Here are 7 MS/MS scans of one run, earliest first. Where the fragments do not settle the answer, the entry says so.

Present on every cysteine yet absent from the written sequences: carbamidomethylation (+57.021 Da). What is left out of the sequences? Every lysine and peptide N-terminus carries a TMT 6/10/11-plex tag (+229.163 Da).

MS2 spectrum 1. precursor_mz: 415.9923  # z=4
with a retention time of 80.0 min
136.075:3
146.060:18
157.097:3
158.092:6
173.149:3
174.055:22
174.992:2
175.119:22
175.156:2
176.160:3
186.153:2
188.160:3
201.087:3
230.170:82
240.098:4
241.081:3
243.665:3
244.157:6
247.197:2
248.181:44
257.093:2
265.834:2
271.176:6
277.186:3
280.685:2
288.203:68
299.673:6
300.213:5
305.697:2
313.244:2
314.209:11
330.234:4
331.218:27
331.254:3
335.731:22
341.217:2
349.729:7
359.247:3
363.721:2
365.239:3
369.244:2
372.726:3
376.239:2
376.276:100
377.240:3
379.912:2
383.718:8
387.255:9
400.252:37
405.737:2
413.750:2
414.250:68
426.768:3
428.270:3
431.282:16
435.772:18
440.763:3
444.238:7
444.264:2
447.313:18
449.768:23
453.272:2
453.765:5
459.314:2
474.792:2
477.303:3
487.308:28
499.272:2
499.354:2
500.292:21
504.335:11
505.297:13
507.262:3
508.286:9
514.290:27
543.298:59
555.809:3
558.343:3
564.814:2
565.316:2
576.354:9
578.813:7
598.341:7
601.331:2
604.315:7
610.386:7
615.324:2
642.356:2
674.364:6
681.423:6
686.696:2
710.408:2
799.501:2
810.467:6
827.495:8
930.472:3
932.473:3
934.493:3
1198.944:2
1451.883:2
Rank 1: RLQAEAEEQK via the M+1 peak
ID confidence: secure, 99%
Other candidates: none close
Monoisotopic mass: 1658.9357 Da
Peak assignments: 376.276 y1; 504.335 y2; 499.354 b2; 314.209 b3^2; 349.729 b4^2; 827.495 b5; 414.250 b5^2; 449.768 b6^2; 514.290 b7^2; 578.813 b8^2; 359.247 y1-NH3; 487.308 y2-NH3; 244.157 y2-NH3^2; 610.386 b3-NH3; 305.697 b3-NH3^2; 681.423 b4-NH3; 341.217 b4-NH3^2; 810.467 b5-NH3; 405.737 b5-NH3^2; 440.763 b6-H2O^2; 799.501 a5; 230.170 intact tag

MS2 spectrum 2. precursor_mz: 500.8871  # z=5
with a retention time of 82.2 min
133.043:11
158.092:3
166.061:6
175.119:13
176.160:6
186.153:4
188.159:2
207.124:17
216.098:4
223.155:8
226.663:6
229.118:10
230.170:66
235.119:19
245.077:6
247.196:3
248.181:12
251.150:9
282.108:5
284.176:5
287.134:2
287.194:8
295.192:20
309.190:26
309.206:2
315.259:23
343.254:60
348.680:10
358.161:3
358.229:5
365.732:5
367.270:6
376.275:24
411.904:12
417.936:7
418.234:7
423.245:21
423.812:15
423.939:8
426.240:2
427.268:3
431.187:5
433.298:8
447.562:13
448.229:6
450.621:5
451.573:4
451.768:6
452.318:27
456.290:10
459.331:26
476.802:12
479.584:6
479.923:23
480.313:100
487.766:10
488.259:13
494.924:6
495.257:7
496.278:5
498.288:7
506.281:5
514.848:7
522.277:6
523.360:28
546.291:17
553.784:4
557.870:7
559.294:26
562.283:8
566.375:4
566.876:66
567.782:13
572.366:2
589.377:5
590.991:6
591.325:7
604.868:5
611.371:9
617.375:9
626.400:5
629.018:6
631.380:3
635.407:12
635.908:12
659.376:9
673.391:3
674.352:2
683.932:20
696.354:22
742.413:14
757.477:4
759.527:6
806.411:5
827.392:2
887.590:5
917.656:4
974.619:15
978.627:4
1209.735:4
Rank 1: IHHLDECPHSQALKK
ID confidence: secure, 99%
Other candidates: none close
Monoisotopic mass: 2499.3989 Da
Precursor mass error: +0.1 ppm
Peak assignments: 376.275 y1; 367.270 y2^2; 423.812 y3^2; 917.656 y4; 459.331 y4^2; 523.360 y5^2; 566.876 y6^2; 635.407 y7^2; 423.939 y7^3; 683.932 y8^2; 456.290 y8^3; 590.991 y11^3; 343.254 b1; 480.313 b2; 617.375 b3; 309.190 b3^2; 365.732 b4^2; 423.245 b5^2; 487.766 b6^2; 567.782 b7^2; 514.848 y5-NH3^2; 557.870 y6-H2O^2; 626.400 y7-H2O^2; 315.259 a1; 452.318 a2; 589.377 a3; 207.124 internal-PH-CO; 216.098 internal-SQ; 223.155 internal-HL-CO; 229.118 internal-LD; 235.119 internal-PH; 245.077 internal-DE; 251.150 internal-HL; 287.134 internal-SQA; 358.161 internal-LDE; 133.043 imm(C(cam)); 230.170 intact tag; 591.325 y11^3 isotope; 635.908 y7^2 isotope

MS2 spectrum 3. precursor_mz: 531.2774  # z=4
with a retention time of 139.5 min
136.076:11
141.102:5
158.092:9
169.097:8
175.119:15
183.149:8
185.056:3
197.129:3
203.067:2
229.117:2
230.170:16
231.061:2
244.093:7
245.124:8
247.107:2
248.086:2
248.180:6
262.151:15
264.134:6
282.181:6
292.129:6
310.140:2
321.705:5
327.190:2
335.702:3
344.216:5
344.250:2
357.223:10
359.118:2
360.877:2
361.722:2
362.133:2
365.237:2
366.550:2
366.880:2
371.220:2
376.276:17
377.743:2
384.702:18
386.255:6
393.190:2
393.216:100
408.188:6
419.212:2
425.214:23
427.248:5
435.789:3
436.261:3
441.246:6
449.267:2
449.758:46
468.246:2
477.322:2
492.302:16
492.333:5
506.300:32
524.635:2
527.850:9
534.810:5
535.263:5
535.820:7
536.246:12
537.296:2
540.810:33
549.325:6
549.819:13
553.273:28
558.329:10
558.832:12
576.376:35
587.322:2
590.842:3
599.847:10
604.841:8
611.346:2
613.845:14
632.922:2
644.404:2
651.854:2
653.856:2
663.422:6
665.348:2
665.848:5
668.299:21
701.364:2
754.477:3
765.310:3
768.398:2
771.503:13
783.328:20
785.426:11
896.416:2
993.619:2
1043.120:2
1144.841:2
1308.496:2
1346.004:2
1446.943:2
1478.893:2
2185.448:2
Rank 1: RFHDLLSQLDDQYSR
ID confidence: secure, 99%
Other candidates: none close
Monoisotopic mass: 2121.0806 Da
Precursor mass error: -0.1 ppm
Peak assignments: 175.119 y1; 262.151 y2; 425.214 y3; 553.273 y4; 668.299 y5; 783.328 y6; 896.416 y7; 335.702 b3^2; 785.426 b4; 393.216 b4^2; 449.758 b5^2; 506.300 b6^2; 549.819 b7^2; 366.880 b7^3; 613.845 b8^2; 158.092 y1-NH3; 245.124 y2-NH3; 408.188 y3-NH3; 535.263 y4-H2O; 536.246 y4-NH3; 765.310 y6-H2O; 327.190 b3-NH3^2; 768.398 b4-NH3; 384.702 b4-NH3^2; 441.246 b5-NH3^2; 540.810 b7-H2O^2; 604.841 b8-H2O^2; 203.067 internal-DD-CO; 229.117 internal-DL; 231.061 internal-DD; 244.093 internal-DQ; 264.134 internal-QY-CO; 292.129 internal-QY; 359.118 internal-DDQ; 136.076 imm(Y); 230.170 intact tag

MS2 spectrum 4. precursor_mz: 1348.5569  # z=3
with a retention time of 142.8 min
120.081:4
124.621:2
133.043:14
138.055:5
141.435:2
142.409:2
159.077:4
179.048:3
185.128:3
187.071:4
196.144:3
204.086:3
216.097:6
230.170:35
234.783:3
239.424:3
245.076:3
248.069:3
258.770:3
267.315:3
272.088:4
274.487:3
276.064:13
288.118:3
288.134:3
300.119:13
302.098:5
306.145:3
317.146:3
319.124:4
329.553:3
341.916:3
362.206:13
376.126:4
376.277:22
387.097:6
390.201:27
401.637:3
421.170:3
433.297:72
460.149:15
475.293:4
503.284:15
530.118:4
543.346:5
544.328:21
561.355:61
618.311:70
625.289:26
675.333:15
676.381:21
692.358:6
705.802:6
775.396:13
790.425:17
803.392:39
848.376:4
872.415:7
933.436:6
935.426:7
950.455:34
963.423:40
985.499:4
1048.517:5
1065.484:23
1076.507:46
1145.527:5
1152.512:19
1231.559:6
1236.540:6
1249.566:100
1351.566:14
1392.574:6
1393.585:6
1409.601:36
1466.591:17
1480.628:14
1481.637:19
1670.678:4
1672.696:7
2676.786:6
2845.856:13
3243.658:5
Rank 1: CIDGQCICDDGFTGEDCSQLACPSDCNDQGK via the M+3 peak
ID confidence: probable, 95%
Other candidates: none close
Monoisotopic mass: 4039.6463 Da
Peak assignments: 376.277 y1; 433.297 y2; 561.355 y3; 676.381 y4; 790.425 y5; 950.455 y6; 1065.484 y7; 1152.512 y8; 1249.566 y9; 625.289 y9^2; 1409.601 y10; 1480.628 y11; 390.201 b1; 503.284 b2; 618.311 b3; 675.333 b4; 803.392 b5; 963.423 b6; 1076.507 b7; 1236.540 b8; 1351.566 b9; 1466.591 b10; 1670.678 b12; 543.346 y3-H2O; 544.328 y3-NH3; 933.436 y6-NH3; 1231.559 y9-H2O; 1392.574 y10-NH3; 362.206 a1; 475.293 a2; 775.396 a5; 935.426 a6; 1048.517 a7; 159.077 internal-TG; 185.128 internal-LA; 187.071 internal-GE; 216.097 internal-SQ; 245.076 internal-ED; 248.069 internal-CS; 276.064 internal-CD; 288.118 internal-TGE; 288.134 internal-GFT-H2O; 300.119 internal-PSD; 302.098 internal-GED; 306.145 internal-GFT; 376.126 internal-CSQ; 421.170 internal-DGFT; 460.149 internal-CPSD; 120.081 imm(F); 133.043 imm(C(cam)); 230.170 intact tag; 1393.585 y10-NH3 isotope; 1481.637 y11 isotope

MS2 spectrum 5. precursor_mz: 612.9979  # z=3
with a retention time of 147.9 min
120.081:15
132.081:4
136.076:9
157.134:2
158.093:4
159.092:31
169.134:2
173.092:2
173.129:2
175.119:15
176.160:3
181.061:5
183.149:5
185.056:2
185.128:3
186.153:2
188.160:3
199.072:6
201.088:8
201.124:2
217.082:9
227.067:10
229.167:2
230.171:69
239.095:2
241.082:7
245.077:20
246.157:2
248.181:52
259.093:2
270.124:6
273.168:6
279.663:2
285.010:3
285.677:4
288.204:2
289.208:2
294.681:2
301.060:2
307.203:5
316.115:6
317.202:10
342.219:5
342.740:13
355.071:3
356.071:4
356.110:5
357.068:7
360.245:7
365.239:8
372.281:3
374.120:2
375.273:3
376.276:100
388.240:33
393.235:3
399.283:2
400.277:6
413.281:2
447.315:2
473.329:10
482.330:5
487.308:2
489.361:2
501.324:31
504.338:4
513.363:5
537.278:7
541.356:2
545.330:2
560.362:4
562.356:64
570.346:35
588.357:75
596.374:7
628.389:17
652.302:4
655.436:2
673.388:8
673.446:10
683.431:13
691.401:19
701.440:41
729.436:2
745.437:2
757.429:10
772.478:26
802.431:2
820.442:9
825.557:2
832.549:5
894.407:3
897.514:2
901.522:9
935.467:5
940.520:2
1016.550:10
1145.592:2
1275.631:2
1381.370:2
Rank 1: SAISLAEDEEWK via the M+1 peak
ID confidence: uncertain, 50%
Other candidates: SAISIAEDEEWK via the M+1 peak (uncertain, 50%)
Peak assignments (first sequence): 376.276 y1; 562.356 y2; 691.401 y3; 820.442 y4; 935.467 y5; 317.202 b1; 388.240 b2; 501.324 b3; 588.357 b4; 701.440 b5; 772.478 b6; 901.522 b7; 1016.550 b8; 1145.592 b9; 545.330 y2-NH3; 273.168 y2-NH3^2; 673.388 y3-H2O; 802.431 y4-H2O; 570.346 b4-H2O; 683.431 b5-H2O; 289.208 a1; 360.245 a2; 473.329 a3; 560.362 a4; 673.446 a5; 157.134 internal-AI-CO; 173.092 internal-AE-CO; 173.129 internal-IS-CO; 185.128 internal-AI; 201.088 internal-AE; 201.124 internal-IS; 217.082 internal-ED-CO; 227.067 internal-ED-H2O; 241.082 internal-EE-H2O; 245.077 internal-ED; 259.093 internal-EE; 316.115 internal-AED; 356.110 internal-EDE-H2O; 374.120 internal-EDE; 159.092 imm(W); 230.171 intact tag

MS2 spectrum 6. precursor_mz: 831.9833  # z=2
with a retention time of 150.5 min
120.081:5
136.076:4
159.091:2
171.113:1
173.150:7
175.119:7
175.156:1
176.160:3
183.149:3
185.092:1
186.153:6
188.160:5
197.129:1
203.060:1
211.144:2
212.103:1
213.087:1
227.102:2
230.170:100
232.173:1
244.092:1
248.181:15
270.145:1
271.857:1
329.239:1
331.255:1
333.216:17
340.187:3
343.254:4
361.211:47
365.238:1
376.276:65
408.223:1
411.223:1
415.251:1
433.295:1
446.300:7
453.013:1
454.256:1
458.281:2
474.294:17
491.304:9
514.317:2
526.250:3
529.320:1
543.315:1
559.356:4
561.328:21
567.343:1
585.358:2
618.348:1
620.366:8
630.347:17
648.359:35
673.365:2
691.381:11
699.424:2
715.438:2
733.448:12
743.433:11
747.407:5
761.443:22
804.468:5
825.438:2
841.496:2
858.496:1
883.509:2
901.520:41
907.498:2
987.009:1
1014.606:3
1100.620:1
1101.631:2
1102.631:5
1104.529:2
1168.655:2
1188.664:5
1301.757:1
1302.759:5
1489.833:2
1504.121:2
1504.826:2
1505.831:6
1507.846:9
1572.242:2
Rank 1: MISSLPIEADK via the M+1 peak
ID confidence: secure, 99%
Other candidates: none close
Monoisotopic mass: 1660.9475 Da
Peak assignments: 376.276 y1; 491.304 y2; 691.381 y4; 804.468 y5; 901.520 y6; 1014.606 y7; 1101.631 y8; 1188.664 y9; 1301.757 y10; 361.211 b1; 474.294 b2; 561.328 b3; 648.359 b4; 761.443 b5; 858.496 b6; 1100.620 b8; 673.365 y4-H2O; 883.509 y6-H2O; 543.315 b3-H2O; 630.347 b4-H2O; 743.433 b5-H2O; 333.216 a1; 446.300 a2; 620.366 a4; 733.448 a5; 183.149 internal-LP-CO; 211.144 internal-LP; 340.187 internal-PIE; 411.223 internal-PIEA; 526.250 internal-PIEAD; 230.170 intact tag; 1102.631 y8 isotope; 1302.759 y10 isotope

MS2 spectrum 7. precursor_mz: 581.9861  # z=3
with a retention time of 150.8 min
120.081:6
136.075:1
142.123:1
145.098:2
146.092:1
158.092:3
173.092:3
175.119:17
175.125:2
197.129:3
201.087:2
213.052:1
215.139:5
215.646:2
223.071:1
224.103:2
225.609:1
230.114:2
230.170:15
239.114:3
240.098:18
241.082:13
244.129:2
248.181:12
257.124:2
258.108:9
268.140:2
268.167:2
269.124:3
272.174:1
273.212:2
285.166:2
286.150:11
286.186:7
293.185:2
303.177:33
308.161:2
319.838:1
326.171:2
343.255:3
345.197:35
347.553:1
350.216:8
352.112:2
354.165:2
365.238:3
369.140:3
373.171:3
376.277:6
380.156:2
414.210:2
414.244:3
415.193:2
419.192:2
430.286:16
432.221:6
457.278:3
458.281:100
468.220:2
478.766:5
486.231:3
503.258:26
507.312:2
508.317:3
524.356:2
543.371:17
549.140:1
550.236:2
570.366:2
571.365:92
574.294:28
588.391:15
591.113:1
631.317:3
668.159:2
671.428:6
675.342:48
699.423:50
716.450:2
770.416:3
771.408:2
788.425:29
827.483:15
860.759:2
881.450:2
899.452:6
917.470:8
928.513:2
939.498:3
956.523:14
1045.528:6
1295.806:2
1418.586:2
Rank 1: DLLQQELTAAEQR
ID confidence: secure, 99%
Other candidates: none close
Monoisotopic mass: 1742.9366 Da
Precursor mass error: -0.1 ppm
Peak assignments: 175.119 y1; 303.177 y2; 432.221 y3; 503.258 y4; 574.294 y5; 675.342 y6; 788.425 y7; 917.470 y8; 1045.528 y9; 345.197 b1; 458.281 b2; 571.365 b3; 699.423 b4; 827.483 b5; 956.523 b6; 158.092 y1-NH3; 285.166 y2-H2O; 286.150 y2-NH3; 414.210 y3-H2O; 415.193 y3-NH3; 486.231 y4-NH3; 770.416 y7-H2O; 899.452 y8-H2O; 939.498 b6-NH3; 430.286 a2; 543.371 a3; 671.428 a4; 145.098 internal-TA-CO; 173.092 internal-TA; 197.129 internal-LT-H2O; 201.087 internal-AE; 215.139 internal-LT; 230.114 internal-QE-CO; 240.098 internal-QE-H2O; 244.129 internal-TAA; 257.124 internal-QQ; 258.108 internal-QE; 373.171 internal-TAAE; 230.170 intact tag

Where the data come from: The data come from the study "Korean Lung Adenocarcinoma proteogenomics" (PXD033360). The sample material stems from Homo sapiens. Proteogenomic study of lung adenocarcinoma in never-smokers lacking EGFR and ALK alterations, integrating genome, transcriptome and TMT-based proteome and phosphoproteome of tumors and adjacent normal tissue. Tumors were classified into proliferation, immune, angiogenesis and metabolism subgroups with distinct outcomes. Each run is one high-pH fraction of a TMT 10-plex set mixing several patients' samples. Sample details: material: lung tissue; clinical group: never-smoker lung adenocarcinoma without EGFR or ALK alteration; extract: tryptic peptides, high-pH reversed-phase fraction, global proteome; fraction: 5. Proteins were digested with trypsin. Precursors were fragmented using HCD; instrument: Q Exactive.